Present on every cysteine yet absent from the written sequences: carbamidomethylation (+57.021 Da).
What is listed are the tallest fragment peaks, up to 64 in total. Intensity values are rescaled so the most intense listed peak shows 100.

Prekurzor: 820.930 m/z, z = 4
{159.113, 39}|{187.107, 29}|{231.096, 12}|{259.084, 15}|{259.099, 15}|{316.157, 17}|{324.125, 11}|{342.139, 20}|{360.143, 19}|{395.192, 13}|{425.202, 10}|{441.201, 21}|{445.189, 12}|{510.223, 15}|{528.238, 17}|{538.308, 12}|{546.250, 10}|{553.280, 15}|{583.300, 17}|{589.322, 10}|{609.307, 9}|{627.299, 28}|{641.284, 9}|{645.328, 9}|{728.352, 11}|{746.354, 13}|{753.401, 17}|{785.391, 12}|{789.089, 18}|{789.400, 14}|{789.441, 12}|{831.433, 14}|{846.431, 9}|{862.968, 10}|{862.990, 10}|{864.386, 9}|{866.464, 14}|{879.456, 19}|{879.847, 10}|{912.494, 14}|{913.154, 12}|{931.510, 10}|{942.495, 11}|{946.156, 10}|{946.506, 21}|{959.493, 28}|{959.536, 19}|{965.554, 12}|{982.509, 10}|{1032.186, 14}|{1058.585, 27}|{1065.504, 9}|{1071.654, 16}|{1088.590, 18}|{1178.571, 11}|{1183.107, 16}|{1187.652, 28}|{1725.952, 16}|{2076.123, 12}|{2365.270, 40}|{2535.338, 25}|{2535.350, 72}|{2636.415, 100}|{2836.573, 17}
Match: SVEETVTGISSDITHPVNNIVEKLEEDVVK - 90%
PTMs: none | Monoisotopic mass: 3279.6722 Da | Bond coverage: 14 of 29 | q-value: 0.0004 | Measured neutral mass: 3279.691 Da
Interpreted peaks: 2636.415 (y24+), 2365.270 (y21+), 159.113 (a2+), 187.107 (b2+), 627.299 (b6-H2O+), 1187.652 (y10+), 2535.338 (y23+), 959.536 (y8+), 879.456 (y24+++), 789.089 (y21+++), 1088.590 (y9+), 528.238 (b5-H2O+), 1183.107 (y21++), 912.494 (y25+++), 1032.186 (y28+++), 831.433 (y7+), 746.354 (b7+), 2076.123 (y18+), 445.189 (b4+), 231.096 (internal-ET), 728.352 (b7-H2O+), 589.322 (y5+), 946.156 (y26+++), 546.250 (b5+), 862.968 (y15++), 931.510 (y16++)

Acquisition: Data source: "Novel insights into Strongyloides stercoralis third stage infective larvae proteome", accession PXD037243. The sample comes from Strongyloides stercoralis. Sample conditions: material: infective third-stage larvae (iL3); time: 3 days agar plate culture; extract: RapiGest SF in TEAB lysate, tryptic digest. Cleavage enzyme: trypsin. Mass spectrometer: TripleTOF 5600.